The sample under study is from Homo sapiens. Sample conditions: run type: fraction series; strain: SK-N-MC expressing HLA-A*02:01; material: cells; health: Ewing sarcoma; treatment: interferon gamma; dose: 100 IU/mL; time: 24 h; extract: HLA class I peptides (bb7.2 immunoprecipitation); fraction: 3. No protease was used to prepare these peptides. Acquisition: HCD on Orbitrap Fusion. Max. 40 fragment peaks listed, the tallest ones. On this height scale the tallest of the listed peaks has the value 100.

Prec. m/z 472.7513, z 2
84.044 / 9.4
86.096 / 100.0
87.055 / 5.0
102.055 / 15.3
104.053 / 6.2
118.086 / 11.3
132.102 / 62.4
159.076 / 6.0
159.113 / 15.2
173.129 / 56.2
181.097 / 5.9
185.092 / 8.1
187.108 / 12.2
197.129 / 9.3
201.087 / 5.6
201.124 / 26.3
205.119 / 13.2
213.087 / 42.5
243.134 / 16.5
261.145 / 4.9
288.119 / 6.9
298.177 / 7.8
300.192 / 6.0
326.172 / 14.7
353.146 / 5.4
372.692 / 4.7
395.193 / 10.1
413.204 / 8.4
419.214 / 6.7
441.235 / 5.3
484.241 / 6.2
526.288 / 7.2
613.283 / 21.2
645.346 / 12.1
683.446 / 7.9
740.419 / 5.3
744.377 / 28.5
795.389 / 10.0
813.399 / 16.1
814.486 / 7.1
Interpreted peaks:
132.102  y1
261.145  y2
419.214  y4
744.377  y7
201.124  b2
298.177  b3
413.204  b4
526.288  b5
813.399  b8
243.134  y2-H2O
395.193  b4-H2O
795.389  b8-H2O
173.129  a2
159.076  internal SA
185.092  internal PD-CO
201.087  internal AE
213.087  internal PD
288.119  internal SAE
326.172  internal LPD
484.241  internal PDISA
613.283  internal PDISAE
84.044  E-H2O immonium
86.096  L/I immonium
102.055  E immonium
Proposed sequence: SLPDISAEI (confidence 99%)
Elemental formula: C41H69N9O16 | Calculated monoisotopic mass: 943.4862 Da | Share of listed intensity explained: 79% | Cleavages seen: 6 of 8 | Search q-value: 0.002 | Protein match: Choline kinase alpha (CHKA, P35790) | Position in protein: 220-228 | Taxon: Homo sapiens